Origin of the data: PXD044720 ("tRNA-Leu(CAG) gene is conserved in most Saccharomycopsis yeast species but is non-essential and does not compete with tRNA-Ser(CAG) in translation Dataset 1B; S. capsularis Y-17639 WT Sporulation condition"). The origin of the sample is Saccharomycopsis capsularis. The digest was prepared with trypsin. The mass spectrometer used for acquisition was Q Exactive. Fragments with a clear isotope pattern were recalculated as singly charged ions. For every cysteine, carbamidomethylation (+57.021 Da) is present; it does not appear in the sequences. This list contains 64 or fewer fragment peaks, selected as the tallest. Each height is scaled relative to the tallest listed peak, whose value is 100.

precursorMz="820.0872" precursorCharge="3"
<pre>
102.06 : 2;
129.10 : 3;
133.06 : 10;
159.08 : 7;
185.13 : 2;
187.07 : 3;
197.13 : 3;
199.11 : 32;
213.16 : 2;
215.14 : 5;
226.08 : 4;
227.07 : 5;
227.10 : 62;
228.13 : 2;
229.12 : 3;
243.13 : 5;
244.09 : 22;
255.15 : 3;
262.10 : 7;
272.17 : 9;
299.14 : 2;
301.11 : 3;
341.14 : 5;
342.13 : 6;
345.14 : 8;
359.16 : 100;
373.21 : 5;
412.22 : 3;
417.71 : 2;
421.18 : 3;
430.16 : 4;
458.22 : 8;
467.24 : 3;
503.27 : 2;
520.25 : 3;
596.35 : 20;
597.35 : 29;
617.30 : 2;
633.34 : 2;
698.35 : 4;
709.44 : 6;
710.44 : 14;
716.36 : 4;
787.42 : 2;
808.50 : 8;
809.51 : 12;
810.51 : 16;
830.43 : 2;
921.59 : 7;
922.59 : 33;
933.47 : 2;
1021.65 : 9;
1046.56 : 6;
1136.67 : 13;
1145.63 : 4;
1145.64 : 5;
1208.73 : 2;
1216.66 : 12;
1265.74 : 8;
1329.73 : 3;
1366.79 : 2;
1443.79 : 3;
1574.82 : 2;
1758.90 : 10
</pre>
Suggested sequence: no reliable match
Neutral mass: 2457.240 Da